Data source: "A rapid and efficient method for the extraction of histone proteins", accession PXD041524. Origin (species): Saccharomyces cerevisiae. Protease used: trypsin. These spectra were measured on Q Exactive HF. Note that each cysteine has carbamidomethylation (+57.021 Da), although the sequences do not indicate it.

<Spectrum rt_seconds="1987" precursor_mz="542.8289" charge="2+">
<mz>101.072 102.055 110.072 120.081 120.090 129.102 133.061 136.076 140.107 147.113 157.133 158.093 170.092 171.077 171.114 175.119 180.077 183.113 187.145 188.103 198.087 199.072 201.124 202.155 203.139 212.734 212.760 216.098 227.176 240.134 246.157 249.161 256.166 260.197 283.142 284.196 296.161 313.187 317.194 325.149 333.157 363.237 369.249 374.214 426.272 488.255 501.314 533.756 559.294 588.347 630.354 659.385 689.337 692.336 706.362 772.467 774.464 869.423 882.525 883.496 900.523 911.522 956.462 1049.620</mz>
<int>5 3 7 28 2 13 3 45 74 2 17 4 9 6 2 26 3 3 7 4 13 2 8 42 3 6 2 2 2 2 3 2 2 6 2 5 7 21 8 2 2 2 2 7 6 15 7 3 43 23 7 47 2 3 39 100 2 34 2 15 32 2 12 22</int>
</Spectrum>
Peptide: K(+56.03)QLASK(+56.03)AAR [fairly high, 90%]
Molecular formula: C47H85N15O14 | Calculated mass: 1083.6400 Da | Mass error: +3.0 ppm | Backbone bonds with an ion: 8 of 8 | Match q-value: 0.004 | Protein match: Histone H3 (HHT1, P61830) | Measured neutral mass: 1083.643 Da | Order not shown by the fragments: none
Marked peaks:
- 101.072: immonium Q
- 157.133: a1
- 158.093: y1-NH3
- 175.119: y1
- 246.157: y2
- 249.161: b4²⁺
- 296.161: b2-NH3
- 313.187: b2
- 317.194: y3
- 426.272: b3
- 501.314: y4
- 588.347: y5
- 659.385: y6
- 772.467: y7
- 883.496: y8-NH3
- 900.523: y8